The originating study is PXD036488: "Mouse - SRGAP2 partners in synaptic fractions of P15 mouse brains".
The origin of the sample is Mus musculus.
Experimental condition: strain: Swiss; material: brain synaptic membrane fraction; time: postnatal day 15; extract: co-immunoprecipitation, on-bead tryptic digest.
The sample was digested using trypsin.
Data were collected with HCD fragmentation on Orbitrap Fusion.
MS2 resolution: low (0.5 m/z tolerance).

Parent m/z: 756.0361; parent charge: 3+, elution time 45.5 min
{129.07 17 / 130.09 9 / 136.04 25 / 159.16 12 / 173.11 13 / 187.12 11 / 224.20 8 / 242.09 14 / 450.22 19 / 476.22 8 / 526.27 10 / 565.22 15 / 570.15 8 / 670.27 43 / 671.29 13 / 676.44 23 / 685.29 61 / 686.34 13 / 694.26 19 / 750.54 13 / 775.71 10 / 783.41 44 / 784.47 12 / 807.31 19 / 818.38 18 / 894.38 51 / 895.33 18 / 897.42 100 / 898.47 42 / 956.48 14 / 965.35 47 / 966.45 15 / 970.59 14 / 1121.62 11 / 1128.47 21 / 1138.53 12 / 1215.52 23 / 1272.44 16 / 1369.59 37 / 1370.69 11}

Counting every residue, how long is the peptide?
23 amino acid residues.

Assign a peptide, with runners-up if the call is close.
SGRLGAGALNPGSYASLEDTSDK [0.99]

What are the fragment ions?
y1-H2O: 129.07
imm(Y): 136.04
y4: 450.22
b12++: 526.27
y5: 565.22
b13++: 570.15
b8: 670.27
b8 13C: 671.29
y13-H2O++: 676.44
y13++: 685.29
y6: 694.26
b9: 783.41
b9 13C: 784.47
y7: 807.31
y8: 894.38
y8 13C: 895.33
b10: 897.42
y9: 965.35
y9 13C: 966.45
y10: 1128.47
b13: 1138.53
y11: 1215.52
y12: 1272.44
y13: 1369.59
y13 13C: 1370.69

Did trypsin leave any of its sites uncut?
The number of missed sites is 1: after R3.

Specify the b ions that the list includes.
b8, b9, b10, b12 and b13.